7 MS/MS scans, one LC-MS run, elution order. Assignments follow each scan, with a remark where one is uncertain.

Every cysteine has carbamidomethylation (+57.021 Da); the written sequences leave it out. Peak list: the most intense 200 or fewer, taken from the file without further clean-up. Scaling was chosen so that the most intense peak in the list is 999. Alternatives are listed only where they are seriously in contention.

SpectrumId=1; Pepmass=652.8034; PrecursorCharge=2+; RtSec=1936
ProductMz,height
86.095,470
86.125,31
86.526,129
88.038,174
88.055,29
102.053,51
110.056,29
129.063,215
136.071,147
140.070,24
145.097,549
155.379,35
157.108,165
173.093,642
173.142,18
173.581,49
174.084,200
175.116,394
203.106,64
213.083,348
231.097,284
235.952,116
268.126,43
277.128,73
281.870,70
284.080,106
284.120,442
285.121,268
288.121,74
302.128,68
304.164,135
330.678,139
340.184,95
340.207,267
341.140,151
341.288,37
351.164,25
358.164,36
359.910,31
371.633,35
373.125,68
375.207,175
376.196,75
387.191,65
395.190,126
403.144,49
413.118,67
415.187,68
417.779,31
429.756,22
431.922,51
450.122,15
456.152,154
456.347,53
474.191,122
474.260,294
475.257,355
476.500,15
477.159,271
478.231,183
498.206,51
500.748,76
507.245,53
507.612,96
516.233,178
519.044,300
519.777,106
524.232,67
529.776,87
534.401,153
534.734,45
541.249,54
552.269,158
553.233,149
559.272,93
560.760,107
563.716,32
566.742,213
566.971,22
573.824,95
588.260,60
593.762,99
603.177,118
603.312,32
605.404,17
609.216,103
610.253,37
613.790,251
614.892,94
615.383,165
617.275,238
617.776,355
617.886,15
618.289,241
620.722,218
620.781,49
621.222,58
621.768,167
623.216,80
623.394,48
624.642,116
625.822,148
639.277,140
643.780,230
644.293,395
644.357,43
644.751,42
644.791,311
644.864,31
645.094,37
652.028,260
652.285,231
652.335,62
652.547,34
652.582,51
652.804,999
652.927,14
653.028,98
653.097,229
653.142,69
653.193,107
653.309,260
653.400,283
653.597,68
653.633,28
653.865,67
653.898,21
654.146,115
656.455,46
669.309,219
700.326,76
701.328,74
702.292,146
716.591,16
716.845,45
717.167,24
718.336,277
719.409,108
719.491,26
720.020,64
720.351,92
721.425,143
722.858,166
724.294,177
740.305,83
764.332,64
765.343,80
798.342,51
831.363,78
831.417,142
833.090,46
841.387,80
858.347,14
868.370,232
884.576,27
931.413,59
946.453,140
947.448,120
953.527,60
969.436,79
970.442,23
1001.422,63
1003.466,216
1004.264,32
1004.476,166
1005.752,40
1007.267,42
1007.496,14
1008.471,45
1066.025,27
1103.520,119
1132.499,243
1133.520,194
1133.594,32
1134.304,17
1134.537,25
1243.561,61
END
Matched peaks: y1 +R at 175.12, y2 +E at 304.16, y4 +VA at 474.26, y5 +E at 603.31, y6 +D at 718.34, y7 +I at 831.42, y8 +D at 946.45, y9 +G at 1003.47, y10 +E at 1132.50, y11^2 +T at 617.28, b2 +AT at 173.09, b3 +E at 302.13, b5 +GD at 474.19, b7 +ID at 702.29, b10 +EVA at 1001.42, y1-H2O at 157.11, y3-NH3 at 358.16, y6-H2O at 700.33, y6-NH3^2 at 351.16, b3-H2O at 284.12, b4-H2O at 341.14, a2 at 145.10, precursor-NH3^2 at 644.29, precursor^2 at 652.80, internal TEGD at 403.14, L/I immonium at 86.10, D immonium at 88.04, y11^2+i at 617.78, precursor-NH3^2+i at 644.79, y8+i at 947.45, y9+i at 1004.48
Peptide matches:
  ATEGDIDEVAER, probability 99%
Backbone bonds with an ion: 10 of 11

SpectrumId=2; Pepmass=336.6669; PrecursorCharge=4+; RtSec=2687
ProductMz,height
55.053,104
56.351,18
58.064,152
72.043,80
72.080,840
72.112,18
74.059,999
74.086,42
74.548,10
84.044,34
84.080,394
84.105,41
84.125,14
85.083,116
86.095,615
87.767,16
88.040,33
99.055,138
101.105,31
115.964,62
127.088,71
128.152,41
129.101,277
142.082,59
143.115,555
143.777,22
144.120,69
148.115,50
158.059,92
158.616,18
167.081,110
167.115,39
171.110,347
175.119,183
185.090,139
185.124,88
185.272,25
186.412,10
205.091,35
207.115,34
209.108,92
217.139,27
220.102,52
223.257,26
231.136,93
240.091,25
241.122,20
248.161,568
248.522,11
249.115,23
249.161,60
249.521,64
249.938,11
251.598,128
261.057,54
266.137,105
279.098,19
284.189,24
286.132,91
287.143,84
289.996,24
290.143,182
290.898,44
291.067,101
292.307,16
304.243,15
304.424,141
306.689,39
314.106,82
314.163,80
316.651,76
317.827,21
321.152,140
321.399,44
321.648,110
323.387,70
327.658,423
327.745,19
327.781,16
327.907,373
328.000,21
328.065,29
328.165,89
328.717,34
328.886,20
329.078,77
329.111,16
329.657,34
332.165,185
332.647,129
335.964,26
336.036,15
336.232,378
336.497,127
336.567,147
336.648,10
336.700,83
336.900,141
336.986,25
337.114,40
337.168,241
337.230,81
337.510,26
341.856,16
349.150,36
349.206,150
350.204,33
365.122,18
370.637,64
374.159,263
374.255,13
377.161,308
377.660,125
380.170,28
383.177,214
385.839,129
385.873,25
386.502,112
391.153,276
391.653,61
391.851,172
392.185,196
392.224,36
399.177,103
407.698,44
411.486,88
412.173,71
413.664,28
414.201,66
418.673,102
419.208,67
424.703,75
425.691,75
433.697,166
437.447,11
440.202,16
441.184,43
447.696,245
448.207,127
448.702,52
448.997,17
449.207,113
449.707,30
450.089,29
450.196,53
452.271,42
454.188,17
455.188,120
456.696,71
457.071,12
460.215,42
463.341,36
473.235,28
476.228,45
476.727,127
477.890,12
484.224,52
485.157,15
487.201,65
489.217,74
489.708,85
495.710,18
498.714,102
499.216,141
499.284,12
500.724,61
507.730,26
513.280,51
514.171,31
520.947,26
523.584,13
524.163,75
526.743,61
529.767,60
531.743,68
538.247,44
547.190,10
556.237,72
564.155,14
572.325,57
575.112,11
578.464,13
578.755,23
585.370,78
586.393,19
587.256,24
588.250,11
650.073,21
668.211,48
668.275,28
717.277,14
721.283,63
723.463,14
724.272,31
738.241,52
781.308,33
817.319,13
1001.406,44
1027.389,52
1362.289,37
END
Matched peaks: y1^2 +K at 74.06, y2 +T at 248.16, y3 +T at 349.21, y11^2 at 587.26, b2 +AV at 171.11, b5 +D[Cation:Ca]AE at 524.16, b7 +SG at 668.21, b8 +L at 781.31, y1-H2O at 129.10, y2-NH3 at 231.14, y11-NH3^2 at 578.76, a2 at 143.12, precursor-H2O^4 at 332.17, V immonium at 72.08, E-H2O immonium at 84.04, K-NH3 immonium at 84.08, L/I immonium at 86.10, K immonium at 101.11, a2+i at 144.12
Peptide matches:
  AVDAESGLLTTTK plus a calcium ion in place of two protons (+37.947 Da), site not determined, probability 90%

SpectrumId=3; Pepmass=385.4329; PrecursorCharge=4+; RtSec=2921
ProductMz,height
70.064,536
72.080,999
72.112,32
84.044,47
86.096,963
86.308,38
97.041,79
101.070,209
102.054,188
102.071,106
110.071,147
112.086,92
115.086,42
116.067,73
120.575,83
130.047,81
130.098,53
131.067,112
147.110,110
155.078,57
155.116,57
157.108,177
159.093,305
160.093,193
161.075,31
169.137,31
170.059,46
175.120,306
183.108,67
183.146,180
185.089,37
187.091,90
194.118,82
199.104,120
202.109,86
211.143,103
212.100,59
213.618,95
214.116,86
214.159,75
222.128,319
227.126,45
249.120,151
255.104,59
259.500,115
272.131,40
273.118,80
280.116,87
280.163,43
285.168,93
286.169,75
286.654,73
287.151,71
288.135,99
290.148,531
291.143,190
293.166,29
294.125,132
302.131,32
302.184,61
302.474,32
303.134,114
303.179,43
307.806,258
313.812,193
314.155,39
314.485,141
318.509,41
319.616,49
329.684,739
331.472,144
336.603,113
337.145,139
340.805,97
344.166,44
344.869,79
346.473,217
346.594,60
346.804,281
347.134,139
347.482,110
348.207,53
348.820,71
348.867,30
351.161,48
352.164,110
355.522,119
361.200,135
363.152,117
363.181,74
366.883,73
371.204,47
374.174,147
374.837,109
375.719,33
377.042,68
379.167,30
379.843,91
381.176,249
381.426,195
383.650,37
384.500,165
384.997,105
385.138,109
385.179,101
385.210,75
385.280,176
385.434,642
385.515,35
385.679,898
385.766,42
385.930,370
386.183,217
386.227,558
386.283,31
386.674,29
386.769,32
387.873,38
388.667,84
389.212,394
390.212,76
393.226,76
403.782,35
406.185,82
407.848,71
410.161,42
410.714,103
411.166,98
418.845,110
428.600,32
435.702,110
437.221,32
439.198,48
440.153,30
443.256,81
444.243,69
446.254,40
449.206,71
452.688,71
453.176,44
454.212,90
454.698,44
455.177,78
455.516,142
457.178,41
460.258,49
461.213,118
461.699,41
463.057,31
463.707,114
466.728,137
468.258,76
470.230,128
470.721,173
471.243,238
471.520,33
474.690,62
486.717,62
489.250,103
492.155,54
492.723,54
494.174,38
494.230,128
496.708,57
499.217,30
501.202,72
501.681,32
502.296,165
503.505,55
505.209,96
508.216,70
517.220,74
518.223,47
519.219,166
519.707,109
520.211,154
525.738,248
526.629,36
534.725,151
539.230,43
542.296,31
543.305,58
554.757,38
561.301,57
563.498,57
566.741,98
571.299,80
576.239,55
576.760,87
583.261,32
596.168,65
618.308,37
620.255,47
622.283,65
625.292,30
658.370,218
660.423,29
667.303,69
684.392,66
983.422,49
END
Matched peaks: y1 +R at 175.12, y2 +D at 290.15, y3 +V at 389.21, y4 +L at 502.30, y7^2 +AAE[Cation:Ca] at 406.19, y9^2 +EQ at 534.73, b2 +RQ at 285.17, b3 +W at 471.24, b8^2 at 519.22, b10^2 +LV at 625.29, y1-H2O at 157.11, y2-H2O at 272.13, y2-NH3 at 273.12, y3-H2O at 371.20, y8-H2O^2 at 461.21, y8-NH3^2 at 461.70, y9-H2O^2 at 525.74, b3-NH3 at 454.21, b3-H2O^2 at 227.13, b4-NH3 at 583.26, b9-H2O^2 at 566.74, a3 at 443.26, precursor-NH3^4 at 381.18, V immonium at 72.08, E-H2O immonium at 84.04, L/I immonium at 86.10, Q immonium at 101.07, E immonium at 102.05, R-NH3 immonium at 112.09, W immonium at 159.09, precursor-NH3^4+i at 381.43, y3+i at 390.21
Peptide matches:
  RQWEQAAELVDR plus a calcium ion in place of two protons (+37.947 Da), site not determined, probability 90%

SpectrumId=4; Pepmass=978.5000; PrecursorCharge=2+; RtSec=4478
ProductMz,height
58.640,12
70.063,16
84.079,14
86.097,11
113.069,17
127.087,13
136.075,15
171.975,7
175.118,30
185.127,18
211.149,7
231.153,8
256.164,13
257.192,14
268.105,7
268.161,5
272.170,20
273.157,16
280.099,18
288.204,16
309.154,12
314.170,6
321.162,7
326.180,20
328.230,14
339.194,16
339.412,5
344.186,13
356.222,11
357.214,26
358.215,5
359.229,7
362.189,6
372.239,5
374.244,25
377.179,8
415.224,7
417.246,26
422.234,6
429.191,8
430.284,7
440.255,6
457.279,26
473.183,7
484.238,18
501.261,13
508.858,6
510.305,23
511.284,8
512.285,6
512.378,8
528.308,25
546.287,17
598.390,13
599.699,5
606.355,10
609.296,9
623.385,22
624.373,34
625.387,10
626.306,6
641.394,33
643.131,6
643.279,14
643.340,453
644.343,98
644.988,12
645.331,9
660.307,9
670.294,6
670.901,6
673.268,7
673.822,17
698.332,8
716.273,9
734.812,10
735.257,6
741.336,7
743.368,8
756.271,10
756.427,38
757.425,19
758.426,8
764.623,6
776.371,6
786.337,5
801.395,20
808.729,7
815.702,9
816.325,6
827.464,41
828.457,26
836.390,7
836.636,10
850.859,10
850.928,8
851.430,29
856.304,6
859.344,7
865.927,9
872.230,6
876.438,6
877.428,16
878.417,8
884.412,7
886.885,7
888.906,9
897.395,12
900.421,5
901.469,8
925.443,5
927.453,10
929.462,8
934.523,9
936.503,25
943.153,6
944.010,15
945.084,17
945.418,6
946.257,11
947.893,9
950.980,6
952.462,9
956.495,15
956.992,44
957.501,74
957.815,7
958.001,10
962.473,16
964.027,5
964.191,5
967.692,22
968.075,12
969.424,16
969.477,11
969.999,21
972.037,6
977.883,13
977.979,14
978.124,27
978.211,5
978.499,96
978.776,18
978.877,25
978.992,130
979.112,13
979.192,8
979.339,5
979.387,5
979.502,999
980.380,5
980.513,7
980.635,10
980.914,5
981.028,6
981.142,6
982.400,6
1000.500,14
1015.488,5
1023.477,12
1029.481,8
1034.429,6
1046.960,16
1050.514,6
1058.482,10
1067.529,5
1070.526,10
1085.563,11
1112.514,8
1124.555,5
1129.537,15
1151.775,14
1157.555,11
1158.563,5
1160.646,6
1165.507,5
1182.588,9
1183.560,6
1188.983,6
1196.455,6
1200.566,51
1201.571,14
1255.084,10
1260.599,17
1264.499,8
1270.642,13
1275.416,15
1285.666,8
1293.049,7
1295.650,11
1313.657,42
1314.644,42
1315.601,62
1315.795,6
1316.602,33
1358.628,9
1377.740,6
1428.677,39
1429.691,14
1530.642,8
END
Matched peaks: y1 +R at 175.12, y2 +L at 288.20, y3 +E at 417.25, y4 +E at 546.29, y5 +P at 643.34, y7 +AL at 827.46, y8 +E at 956.50, y9 +E at 1085.56, y11 +DD at 1315.60, y12 +I at 1428.68, y14^2 +TK[Carbamyl] at 850.93, b2 +AL at 185.13, b3 +A at 256.16, b4 +T at 357.21, b5 +K[Carbamyl] at 528.31, b6 +I at 641.39, b7 +D at 756.43, b9 +DE at 1000.50, b10 +E at 1129.54, b11 +A at 1200.57, b12 +L at 1313.66, y5-NH3 at 626.31, y9-H2O at 1067.53, y15-H2O^2 at 877.43, b5-H2O at 510.31, b5-NH3 at 511.28, b6-H2O at 623.39, b6-NH3 at 624.37, b10-NH3 at 1112.51, b11-NH3 at 1183.56, b12-H2O at 1295.65, a12 at 1285.67, precursor-H2O^2 at 969.48, precursor-NH3^2 at 970.00, precursor^2 at 978.50, internal TK[Carbamyl] at 273.16, internal EAL at 314.17, internal LATK[Carbamyl] at 457.28, P immonium at 70.06, L/I immonium at 86.10, b4+i at 358.22, y5+i at 644.34, b7+i at 757.43, b7+2i at 758.43, b11+i at 1201.57, y11+i at 1316.60, y12+i at 1429.69
Peptide matches:
  ALATK[Carbamyl]IDDEEALPEELR, probability 90%
Backbone bonds with an ion: 15 of 16

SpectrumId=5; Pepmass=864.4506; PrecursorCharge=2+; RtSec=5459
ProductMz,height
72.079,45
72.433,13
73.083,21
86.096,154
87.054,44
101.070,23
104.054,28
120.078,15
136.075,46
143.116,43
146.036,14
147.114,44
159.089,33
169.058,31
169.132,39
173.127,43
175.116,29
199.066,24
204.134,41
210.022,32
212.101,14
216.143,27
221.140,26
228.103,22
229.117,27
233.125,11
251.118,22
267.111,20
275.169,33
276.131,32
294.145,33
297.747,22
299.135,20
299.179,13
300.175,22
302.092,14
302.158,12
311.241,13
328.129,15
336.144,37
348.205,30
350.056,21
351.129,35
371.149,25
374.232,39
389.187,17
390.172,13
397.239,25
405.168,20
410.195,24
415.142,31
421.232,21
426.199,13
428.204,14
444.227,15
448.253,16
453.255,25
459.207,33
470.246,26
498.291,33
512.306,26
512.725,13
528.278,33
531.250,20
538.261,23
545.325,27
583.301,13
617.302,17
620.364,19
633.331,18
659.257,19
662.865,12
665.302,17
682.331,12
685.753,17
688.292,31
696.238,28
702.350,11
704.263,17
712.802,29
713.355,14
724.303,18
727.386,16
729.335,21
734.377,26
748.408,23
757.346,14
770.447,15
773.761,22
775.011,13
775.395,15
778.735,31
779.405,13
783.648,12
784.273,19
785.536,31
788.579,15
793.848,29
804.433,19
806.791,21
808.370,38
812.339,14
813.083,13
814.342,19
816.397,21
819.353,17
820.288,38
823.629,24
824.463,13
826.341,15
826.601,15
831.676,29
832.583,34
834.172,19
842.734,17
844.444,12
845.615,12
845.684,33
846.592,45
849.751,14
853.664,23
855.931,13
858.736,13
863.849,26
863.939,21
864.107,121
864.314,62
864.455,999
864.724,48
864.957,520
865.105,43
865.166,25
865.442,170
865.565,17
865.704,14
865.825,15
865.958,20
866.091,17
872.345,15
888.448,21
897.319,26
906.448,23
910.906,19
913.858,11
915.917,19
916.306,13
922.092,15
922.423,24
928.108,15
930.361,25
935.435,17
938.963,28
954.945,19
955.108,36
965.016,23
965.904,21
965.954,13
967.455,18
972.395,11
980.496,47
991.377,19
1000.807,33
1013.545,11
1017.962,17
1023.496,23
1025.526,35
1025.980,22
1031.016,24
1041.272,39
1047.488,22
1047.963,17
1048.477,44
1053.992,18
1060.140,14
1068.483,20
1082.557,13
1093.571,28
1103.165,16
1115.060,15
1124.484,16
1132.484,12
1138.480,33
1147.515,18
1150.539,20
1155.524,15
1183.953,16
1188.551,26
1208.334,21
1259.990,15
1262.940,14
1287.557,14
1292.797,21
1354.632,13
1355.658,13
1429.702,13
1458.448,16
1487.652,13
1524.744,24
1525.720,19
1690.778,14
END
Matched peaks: y1 +K at 147.11, y2 +G at 204.13, y3 +A at 275.17, y4 +V at 374.23, y10 at 980.50, y11 +I at 1093.57, y15^2 at 779.41, b7 at 748.41, b13 at 1354.63, b15 +VA at 1524.74, y8-NH3 at 775.40, b6-H2O at 617.30, a2 at 143.12, precursor-NH3^2 at 855.93, V immonium at 72.08, L/I immonium at 86.10, M immonium at 104.05, F immonium at 120.08
Peptide matches:
  LGMFSVISTPAVEVAGK and a sodium ion in place of a proton (+21.982 Da), position not fixed by the fragments, probability 30%
  anything else, probability 70%

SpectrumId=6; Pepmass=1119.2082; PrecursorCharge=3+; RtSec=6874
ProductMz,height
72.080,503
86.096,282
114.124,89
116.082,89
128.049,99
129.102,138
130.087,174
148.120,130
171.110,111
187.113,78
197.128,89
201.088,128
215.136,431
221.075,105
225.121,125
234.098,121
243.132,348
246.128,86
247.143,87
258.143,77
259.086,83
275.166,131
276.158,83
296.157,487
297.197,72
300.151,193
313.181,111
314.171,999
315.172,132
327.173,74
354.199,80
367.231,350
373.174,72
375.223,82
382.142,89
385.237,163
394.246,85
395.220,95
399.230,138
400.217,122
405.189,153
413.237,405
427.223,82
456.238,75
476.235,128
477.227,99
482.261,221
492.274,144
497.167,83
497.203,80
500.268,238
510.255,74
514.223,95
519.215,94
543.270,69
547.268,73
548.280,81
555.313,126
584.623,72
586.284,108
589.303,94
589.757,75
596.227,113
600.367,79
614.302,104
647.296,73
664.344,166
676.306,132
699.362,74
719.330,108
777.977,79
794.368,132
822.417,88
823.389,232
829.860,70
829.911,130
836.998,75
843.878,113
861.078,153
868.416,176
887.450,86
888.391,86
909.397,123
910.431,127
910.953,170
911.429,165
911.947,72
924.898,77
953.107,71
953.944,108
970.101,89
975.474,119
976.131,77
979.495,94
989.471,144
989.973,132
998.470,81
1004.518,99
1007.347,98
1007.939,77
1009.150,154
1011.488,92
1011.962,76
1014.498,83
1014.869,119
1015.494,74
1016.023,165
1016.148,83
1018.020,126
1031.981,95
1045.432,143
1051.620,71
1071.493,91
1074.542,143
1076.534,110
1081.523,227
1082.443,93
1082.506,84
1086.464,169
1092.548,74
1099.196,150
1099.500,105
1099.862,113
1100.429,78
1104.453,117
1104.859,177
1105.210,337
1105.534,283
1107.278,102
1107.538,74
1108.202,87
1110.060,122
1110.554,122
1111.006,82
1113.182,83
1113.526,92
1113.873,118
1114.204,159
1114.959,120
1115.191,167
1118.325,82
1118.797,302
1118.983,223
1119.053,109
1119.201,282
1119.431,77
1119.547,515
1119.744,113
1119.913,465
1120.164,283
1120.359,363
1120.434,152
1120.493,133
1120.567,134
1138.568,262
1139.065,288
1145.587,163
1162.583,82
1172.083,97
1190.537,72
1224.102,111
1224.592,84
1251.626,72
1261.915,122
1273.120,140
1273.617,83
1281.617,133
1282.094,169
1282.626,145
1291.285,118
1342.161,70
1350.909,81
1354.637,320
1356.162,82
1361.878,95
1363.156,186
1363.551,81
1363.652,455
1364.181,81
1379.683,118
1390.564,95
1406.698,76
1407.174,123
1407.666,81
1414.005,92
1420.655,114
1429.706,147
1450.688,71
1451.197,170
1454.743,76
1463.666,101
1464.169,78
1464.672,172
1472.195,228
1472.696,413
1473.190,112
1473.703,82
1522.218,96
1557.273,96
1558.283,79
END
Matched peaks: y2 +EK at 276.16, y4 +AE at 476.24, y5 +A at 547.27, y6 +E at 676.31, y7 +F at 823.39, y10 +LGV at 1092.55, y18^2 at 910.95, y21^2 +DIV at 1074.54, y22^2 +A at 1110.06, y23^2 +G at 1138.57, y24^2 +K[Carbamyl] at 1224.10, y25^2 +D at 1281.62, y26^2 +Y at 1363.16, y28^2 +SM at 1472.20, y30^2 +AV at 1557.27, b2 +EI at 243.13, b3 +A at 314.17, b4 +V at 413.24, b5 +S at 500.27, b7 +MY at 794.37, b8 +D at 909.40, b17^2 at 953.94, b18^2 +A at 989.47, y1-H2O at 129.10, y1-NH3 at 130.09, y2-H2O at 258.14, y25-NH3^2 at 1273.12, y26-NH3^2 at 1354.64, y28-NH3^2 at 1463.67, b2-H2O at 225.12, b3-H2O at 296.16, b5-H2O at 482.26, b11-H2O at 1190.54, a2 at 215.14, precursor-H2O^3 at 1113.18, precursor^3 at 1119.20, internal EA at 201.09, internal VF at 247.14, internal SMY at 382.14, internal SMYD at 497.17, V immonium at 72.08, L/I immonium at 86.10, b3+i at 315.17, b18^2+i at 989.97, y22^2+i at 1110.55, precursor-H2O^3+i at 1113.53, y23^2+i at 1139.07, y25-NH3^2+i at 1273.62, y26^2+i at 1363.65, y28-NH3^2+i at 1464.17, y28-NH3^2+2i at 1464.67, y28^2+i at 1472.70, y28^2+2i at 1473.19, y28^2+3i at 1473.70
Peptide matches:
  EIAVSMYDK[Carbamyl]GADIVYHAAGATGLGVFEAAEEK, probability 90%
Backbone bonds with an ion: 19 of 31

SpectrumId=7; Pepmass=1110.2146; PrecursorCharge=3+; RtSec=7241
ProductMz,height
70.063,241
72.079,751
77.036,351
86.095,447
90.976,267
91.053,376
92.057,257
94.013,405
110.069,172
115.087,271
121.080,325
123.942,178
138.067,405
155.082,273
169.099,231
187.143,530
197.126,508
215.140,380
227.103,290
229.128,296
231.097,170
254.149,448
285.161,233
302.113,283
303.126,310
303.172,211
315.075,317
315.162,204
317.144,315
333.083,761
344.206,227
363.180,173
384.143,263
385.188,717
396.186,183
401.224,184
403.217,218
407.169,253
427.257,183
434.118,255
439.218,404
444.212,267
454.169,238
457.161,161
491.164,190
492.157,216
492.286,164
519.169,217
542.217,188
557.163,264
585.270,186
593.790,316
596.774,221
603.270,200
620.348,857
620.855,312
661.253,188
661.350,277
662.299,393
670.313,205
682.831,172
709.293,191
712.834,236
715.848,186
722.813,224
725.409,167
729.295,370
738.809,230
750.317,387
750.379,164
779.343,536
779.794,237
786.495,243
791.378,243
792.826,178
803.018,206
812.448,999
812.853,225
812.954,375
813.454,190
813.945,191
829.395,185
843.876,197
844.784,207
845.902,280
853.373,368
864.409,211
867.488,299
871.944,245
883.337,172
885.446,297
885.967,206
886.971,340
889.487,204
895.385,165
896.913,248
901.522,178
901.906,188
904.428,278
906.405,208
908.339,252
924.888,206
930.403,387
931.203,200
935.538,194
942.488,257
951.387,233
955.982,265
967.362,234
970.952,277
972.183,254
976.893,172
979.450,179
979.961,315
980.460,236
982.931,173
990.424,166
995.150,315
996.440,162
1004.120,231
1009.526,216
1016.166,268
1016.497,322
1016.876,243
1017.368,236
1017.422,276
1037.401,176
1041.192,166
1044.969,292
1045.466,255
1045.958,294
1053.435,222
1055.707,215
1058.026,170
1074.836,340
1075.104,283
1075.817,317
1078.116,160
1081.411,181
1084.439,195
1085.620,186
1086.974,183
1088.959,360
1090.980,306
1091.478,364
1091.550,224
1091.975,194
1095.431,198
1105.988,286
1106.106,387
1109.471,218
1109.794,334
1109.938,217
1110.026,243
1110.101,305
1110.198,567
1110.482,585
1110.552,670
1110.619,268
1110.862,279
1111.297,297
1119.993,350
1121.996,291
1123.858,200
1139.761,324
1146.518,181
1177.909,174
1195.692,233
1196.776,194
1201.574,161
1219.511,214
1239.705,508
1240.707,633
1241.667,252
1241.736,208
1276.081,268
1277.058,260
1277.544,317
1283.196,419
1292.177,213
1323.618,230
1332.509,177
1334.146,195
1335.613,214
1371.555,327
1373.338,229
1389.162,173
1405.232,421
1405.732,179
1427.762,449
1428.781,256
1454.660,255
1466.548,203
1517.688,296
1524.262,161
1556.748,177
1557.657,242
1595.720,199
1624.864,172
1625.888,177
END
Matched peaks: y7 at 786.50, y8 +D at 901.52, y10 +AI at 1085.62, y12 +PG at 1239.71, y12^2 at 620.35, y14 +GM at 1427.76, y16^2 +PV at 812.45, y17^2 +F at 885.97, y24^2 at 1292.18, y26^2 +PE at 1405.23, b3 +CGD at 333.08, b4 +W at 519.17, b12^2 at 722.81, b13 +L at 1557.66, b13^2 at 779.34, b17^2 at 979.45, b18^2 +M at 1044.97, b20^2 +PG at 1122.00, b24^2 at 1335.61, y4-NH3 at 427.26, y24-H2O^2 at 1283.20, b3-H2O at 315.08, b14-H2O^2 at 843.88, b17-NH3^2 at 970.95, internal PVG at 254.15, internal PVGM at 385.19, P immonium at 70.06, V immonium at 72.08, L/I immonium at 86.10, y12^2+i at 620.86, y16^2+i at 812.95, y16^2+2i at 813.45, b17^2+i at 979.96, b17^2+2i at 980.46, b18^2+i at 1045.47, y12+i at 1240.71, y26^2+i at 1405.73
Peptide matches:
  CGDWPESMRPDLLFPVGMPGAIDQTLLVGR as its M+1 isotope, probability 75%
  anything else, probability 25%

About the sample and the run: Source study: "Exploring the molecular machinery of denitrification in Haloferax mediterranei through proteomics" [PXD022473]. The biological material was derived from Haloferax mediterranei ATCC 33500. Sample conditions: strain: R-4 (ATCC 33500); material: membrane fraction (detergent micelles); genotype: wild type; treatment: anaerobic with 50 mM nitrate (denitrifying); time: 6 days anaerobic incubation; medium: 20% salt water with 0.5% yeast extract; extract: Triton X-100 solubilised membrane proteins; method: reversed-phase peptide LC, positive ESI QTOF, Auto MS/MS. The digesting enzyme was trypsin. The spectra were recorded with CID fragmentation.